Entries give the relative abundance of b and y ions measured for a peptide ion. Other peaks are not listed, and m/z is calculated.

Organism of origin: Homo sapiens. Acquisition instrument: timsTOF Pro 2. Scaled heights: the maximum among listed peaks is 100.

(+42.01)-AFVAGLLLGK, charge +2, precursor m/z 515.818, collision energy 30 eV
261.123 / 29 = b2; 430.302 / 61 = y4; 431.229 / 100 = b4; 488.250 / 35 = b5; 543.386 / 68 = y5; 601.334 / 25 = b6; 917.582 / 9 = y9

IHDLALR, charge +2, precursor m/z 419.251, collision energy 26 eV
288.203 / 27 = y2; 359.240 / 47 = y3; 366.177 / 20 = b3; 472.324 / 100 = y4; 479.261 / 44 = b4; 550.298 / 18 = b5; 724.410 / 21 = y6

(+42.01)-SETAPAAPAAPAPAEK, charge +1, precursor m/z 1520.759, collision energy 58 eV
360.140 / 66 = b3; 431.177 / 58 = b4; 444.245 / 94 = y4; 515.282 / 100 = y5; 528.230 / 81 = b5; 599.267 / 62 = b6; 612.335 / 96 = y6; 670.304 / 83 = b7; 683.372 / 54 = y7; 754.409 / 40 = y8;
838.394 / 46 = b9; 851.462 / 92 = y9; 909.431 / 49 = b10; 922.499 / 66 = y10; 1077.521 / 23 = b12; 1090.589 / 26 = y12; 1161.626 / 25 = y13; 1262.674 / 34 = y14

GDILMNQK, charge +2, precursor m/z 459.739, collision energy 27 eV
286.140 / 34 = b3; 389.214 / 25 = y3; 520.255 / 42 = y4; 633.339 / 100 = y5; 746.423 / 25 = y6

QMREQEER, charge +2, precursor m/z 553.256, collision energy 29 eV
304.162 / 49 = y2; 433.204 / 65 = y3; 545.250 / 100 = b4; 561.263 / 16 = y4; 673.309 / 53 = b5; 690.305 / 65 = y5; 802.351 / 35 = b6; 846.406 / 21 = y6; 931.394 / 56 = b7

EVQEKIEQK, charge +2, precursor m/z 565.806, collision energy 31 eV
229.118 / 25 = b2; 275.171 / 16 = y2; 357.177 / 16 = b3; 404.214 / 79 = y3; 486.219 / 51 = b4; 517.298 / 60 = y4; 614.314 / 22 = b5; 645.393 / 39 = y5; 727.398 / 69 = b6; 774.436 / 34 = y6;
856.441 / 35 = b7; 902.494 / 100 = y7; 984.500 / 29 = b8; 1001.563 / 16 = y8

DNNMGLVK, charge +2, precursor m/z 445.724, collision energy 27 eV
230.077 / 35 = b2; 246.181 / 32 = y2; 344.120 / 34 = b3; 359.265 / 20 = y3; 416.287 / 77 = y4; 475.161 / 15 = b4; 532.182 / 14 = b5; 547.327 / 37 = y5; 645.266 / 13 = b6; 661.370 / 100 = y6;
744.334 / 3 = b7; 775.413 / 15 = y7

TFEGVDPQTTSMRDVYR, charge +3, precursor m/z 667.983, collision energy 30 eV
249.123 / 71 = b2; 378.166 / 17 = b3; 435.187 / 23 = b4; 514.253 / 31 = y8++; 534.256 / 33 = b5; 564.777 / 34 = y9++; 649.283 / 21 = b6; 677.333 / 96 = y11++; 734.846 / 43 = y12++; 784.380 / 27 = y13++;
812.891 / 100 = y14++; 839.419 / 29 = y6; 877.412 / 76 = y15++; 950.947 / 25 = y16++; 1027.499 / 9 = y8